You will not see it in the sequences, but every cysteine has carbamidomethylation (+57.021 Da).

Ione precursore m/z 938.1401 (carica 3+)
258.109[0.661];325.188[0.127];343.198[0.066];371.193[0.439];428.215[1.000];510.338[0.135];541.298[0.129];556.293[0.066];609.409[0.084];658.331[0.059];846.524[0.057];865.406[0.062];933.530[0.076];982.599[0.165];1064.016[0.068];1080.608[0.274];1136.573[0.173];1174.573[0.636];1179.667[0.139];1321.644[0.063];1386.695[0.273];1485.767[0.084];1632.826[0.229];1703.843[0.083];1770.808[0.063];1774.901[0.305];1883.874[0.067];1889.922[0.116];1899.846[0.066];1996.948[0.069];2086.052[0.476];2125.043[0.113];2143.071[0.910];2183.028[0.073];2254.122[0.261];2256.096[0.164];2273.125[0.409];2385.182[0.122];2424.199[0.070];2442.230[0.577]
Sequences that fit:
  [+43.0058]-DVLGIEGPVDAAFVCEDHHVVHIIK | probable, 90%
Formula: C125H194N34O38S | Monoisotopic mass: 2811.4014 Da | Precursor error: -1.0 ppm | Matched intensity: 75% | Backbone bonds with an ion: 15 of 24 | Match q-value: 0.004 | Taxon: Danio rerio | Order not fixed by the main ion series: D1-V2, P8-V9, C15-D17, H18-V20, H22-K25
Peak annotations: b2 = 258.109, a3 = 343.198, b3 = 371.193, b4 = 428.215, y4 = 510.338, b5 = 541.298, y5 = 609.409, y8 = 982.599, y9-NH3 = 1080.608, y20(2+) = 1136.573, y11 = 1386.695, y12 = 1485.767, y13 = 1632.826, y14 = 1703.843, y15 = 1774.901, y16 = 1889.922, y18 = 2086.052, y19-H2O = 2125.043, y19 = 2143.071, y20-H2O = 2254.122, y21 = 2385.182, y22-H2O = 2424.199, y22 = 2442.230

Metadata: This sample is of Danio rerio origin. The sample: material: regenerating mandible tissue. The protein sample was treated with trypsin for digestion. For these measurements the instrument was Q Exactive HF. These are deconvoluted peaks, so an ion of higher charge, the precursor included, can appear at its 1+ m/z.